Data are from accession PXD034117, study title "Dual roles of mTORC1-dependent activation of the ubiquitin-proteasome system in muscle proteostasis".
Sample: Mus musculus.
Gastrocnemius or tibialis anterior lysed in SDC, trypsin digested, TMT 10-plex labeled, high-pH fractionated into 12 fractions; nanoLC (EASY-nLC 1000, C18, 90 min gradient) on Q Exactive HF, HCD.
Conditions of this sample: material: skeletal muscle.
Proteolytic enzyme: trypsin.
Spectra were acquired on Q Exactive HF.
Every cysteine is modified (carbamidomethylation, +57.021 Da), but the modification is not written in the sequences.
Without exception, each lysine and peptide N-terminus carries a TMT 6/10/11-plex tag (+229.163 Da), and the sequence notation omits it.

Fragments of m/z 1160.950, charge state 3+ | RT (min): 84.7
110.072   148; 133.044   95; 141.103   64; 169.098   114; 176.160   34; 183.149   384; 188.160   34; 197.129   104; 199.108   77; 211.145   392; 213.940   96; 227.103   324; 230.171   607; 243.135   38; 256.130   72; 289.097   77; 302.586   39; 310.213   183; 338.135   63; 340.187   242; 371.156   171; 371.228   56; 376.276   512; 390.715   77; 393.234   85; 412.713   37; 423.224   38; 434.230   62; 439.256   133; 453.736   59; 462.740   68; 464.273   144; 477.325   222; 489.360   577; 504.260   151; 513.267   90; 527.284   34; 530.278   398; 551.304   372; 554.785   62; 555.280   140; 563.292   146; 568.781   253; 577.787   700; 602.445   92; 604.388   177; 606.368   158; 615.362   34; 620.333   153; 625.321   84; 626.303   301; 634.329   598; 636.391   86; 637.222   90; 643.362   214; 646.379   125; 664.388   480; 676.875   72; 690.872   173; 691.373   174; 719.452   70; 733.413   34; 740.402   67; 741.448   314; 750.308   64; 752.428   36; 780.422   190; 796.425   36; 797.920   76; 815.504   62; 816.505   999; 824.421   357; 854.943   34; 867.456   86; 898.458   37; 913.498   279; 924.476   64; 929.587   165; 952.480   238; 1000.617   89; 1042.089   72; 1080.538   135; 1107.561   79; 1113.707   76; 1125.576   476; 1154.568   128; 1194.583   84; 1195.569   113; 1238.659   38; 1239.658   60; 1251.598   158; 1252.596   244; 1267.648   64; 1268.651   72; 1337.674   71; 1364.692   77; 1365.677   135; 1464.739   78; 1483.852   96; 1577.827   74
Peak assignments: 376.276 = y1 | 477.325 = y2 | 606.368 = y3 | 719.452 = y4 | 816.505 = y5 | 929.587 = y6 | 1000.617 = y7 | 1113.707 = y8 | 1483.852 = y12 | 530.278 = b3 | 643.362 = b4 | 780.422 = b5 | 390.715 = b5++ | 867.456 = b6 | 434.230 = b6++ | 924.476 = b7 | 462.740 = b7++ | 513.267 = b8++ | 1154.568 = b9 | 577.787 = b9++ | 1267.648 = b10 | 634.329 = b10++ | 690.872 = b11++ | 740.402 = b12++ | 797.920 = b13++ | 854.943 = b14++ | 898.458 = b15++ | 453.736 = b7-H2O++ | 504.260 = b8-H2O++ | 568.781 = b9-H2O++ | 625.321 = b10-H2O++ | 752.428 = a5 | 1239.658 = a10 | 256.130 = PAS internal | 340.187 = PLE internal | 371.156 = PASD internal | 555.280 = PASDLA internal | 110.072 = imm. H | 230.171 = whole tag | 691.373 = b11++ M+1 | 1268.651 = b10 M+1
Candidates, best first:
1. NADLHSGTELIVDNSMAPASDLALPLETK (confidence 0.99)
Modifications: only the fixed ones; Explained intensity: 47%; Backbone bonds with an ion: 22 of 28; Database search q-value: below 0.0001; Species: Mus musculus